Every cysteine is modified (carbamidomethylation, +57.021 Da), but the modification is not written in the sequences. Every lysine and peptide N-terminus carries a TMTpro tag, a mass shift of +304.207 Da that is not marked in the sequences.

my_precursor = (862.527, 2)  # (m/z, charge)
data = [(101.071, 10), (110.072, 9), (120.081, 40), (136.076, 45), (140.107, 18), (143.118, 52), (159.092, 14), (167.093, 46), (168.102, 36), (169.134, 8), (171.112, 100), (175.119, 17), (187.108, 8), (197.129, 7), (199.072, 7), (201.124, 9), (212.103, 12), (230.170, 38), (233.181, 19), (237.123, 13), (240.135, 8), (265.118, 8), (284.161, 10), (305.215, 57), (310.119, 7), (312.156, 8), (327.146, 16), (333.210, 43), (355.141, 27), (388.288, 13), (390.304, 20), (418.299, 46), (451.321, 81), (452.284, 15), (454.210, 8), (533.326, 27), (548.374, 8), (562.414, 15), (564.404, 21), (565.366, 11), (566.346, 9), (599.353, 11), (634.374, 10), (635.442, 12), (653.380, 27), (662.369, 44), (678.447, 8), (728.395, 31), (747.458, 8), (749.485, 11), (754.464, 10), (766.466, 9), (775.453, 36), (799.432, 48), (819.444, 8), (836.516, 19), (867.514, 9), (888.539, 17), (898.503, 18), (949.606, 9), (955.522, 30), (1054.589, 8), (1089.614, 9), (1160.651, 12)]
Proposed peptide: IN[Deamidated]EILSNALK [secure]
Modifications: deamidation on N2
Chemical formula: C65[13C]14H136N14[15N]4O23
Monoisotopic mass: 1723.0377 Da
Intensity explained: 32%
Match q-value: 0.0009
Taxon: Homo sapiens
Measured neutral mass: 1723.039 Da
Order taken from the database: none
Ions assigned: 305.215 is tag ion, 390.304 is a1, 418.299 is b1, 451.321 is y1, 533.326 is b2, 564.404 is y2, 634.374 is a3, 635.442 is y3, 662.369 is b3, 747.458 is a4, 749.485 is y4, 775.453 is b4, 836.516 is y5, 888.539 is b5, 949.606 is y6, 1089.614 is b7, 1160.651 is b8

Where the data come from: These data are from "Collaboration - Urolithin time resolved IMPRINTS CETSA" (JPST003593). Biological source: Homo sapiens. Time-resolved IMPRINTS-CETSA was used to profile changes in protein thermal stability and abundance in HEK293 cells treated with urolithin. Cells from three biological replicates treated with DMSO or urolithin for 30 min, 2 h, 6 h and 12 h were heated and multiplexed with TMT16 labels, and each multiplex was fractionated before LC-MS. The sample: strain: HEK293; material: cells; fraction: 18. The proteins were cleaved with trypsin. How were the spectra acquired? On Q Exactive, using HCD.